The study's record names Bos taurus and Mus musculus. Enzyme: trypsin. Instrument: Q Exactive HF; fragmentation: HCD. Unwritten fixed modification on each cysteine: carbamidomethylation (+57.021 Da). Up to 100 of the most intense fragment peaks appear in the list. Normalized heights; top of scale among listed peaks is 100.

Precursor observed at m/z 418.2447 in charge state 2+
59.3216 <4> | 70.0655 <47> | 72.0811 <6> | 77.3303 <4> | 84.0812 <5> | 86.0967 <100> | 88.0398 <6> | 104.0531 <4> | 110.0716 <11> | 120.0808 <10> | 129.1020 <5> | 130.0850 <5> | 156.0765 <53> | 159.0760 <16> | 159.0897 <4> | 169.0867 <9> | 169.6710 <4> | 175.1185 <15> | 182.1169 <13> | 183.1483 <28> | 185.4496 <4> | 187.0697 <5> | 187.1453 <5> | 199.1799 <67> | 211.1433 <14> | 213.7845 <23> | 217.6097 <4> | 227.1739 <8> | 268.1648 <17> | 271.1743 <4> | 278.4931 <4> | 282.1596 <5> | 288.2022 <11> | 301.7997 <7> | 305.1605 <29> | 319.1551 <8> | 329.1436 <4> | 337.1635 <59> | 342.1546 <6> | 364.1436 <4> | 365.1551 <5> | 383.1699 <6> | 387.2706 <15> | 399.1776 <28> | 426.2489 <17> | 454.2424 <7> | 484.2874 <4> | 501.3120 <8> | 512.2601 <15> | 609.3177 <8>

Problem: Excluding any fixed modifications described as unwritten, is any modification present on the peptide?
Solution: The answer is no.

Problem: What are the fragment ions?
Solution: 156.0765 is y(1), 342.1546 is y(2), 399.1776 is y(3), 512.2601 is y(4), 609.3177 is y(5), 305.1605 is y(5)++, 227.1739 is b(2), 199.1799 is a(2), 183.1483 is internal IP-CO, 211.1433 is internal IP, 268.1648 is internal PLG, 454.2424 is internal PLGW, 70.0655 is immonium P, 86.0967 is immonium L/I, 110.0716 is immonium H, 159.0897 is immonium W

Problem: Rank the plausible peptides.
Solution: LIPLGWH (confidence 95%)

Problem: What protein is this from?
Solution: Retinoschisin (Rs1, Q9Z1L4, Mus musculus), residues 201 to 207 (not unique: other genes encoding it, 1).

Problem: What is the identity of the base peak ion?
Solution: That peak, m/z 86.0967, is immonium L/I: the immonium ion of leucine or isoleucine.